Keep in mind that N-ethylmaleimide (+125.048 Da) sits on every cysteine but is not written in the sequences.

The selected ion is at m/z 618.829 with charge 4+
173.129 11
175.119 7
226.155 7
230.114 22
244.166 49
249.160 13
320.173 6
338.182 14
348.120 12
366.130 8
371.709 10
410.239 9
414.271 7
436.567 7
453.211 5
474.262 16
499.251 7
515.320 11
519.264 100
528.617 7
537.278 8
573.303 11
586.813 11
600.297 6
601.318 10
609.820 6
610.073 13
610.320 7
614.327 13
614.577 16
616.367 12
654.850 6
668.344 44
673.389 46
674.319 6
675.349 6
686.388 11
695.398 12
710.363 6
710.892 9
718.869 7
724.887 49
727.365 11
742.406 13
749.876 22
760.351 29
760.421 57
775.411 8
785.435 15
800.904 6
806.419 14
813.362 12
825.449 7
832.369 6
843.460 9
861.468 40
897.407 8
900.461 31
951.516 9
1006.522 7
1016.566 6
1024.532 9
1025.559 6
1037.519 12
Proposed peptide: TQVNHHDKLVYIYTSGTTGLPK, 0.99
Modifications: none; Theoretical neutral mass: 2471.2809 Da; Share of listed intensity explained: 51%; Cleavages seen: 13 of 21; Observed mass: 2471.287 Da
Fragment annotation: y2 (244.166), y4 (414.271), y5 (515.320), y6 (616.367), y7 (673.389), y8 (760.421), y9 (861.468), y10 (1024.532), b2 (230.114), b7 (832.369), b9 2+ (537.278), b10 2+ (586.813), b11 2+ (668.344), b12 2+ (724.887), b13 2+ (806.419), b15 2+ (900.461), y2-H2O (226.155), y5-H2O 2+ (249.160), y8-H2O (742.406), y8-H2O 2+ (371.709), y9-H2O (843.460), y10-H2O (1006.522), p-H2O 4+ (614.327), p-NH3 4+ (614.577)
Probable co-eluting peptide: SIHDAICVVR [z=2] - y1 (175.119), b3 (338.182), b4 (453.211), y4 (601.318), y6 (785.435), y8 (1037.519)

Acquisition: The sample was obtained from Drosophila melanogaster. Recorded for this sample: strain: S2R+; material: cells; silac mix: Hakai knockdown (heavy) vs lacZ control knockdown (light), forward. Protease: trypsin. Mass spectrometer Q Exactive Plus, fragmentation HCD.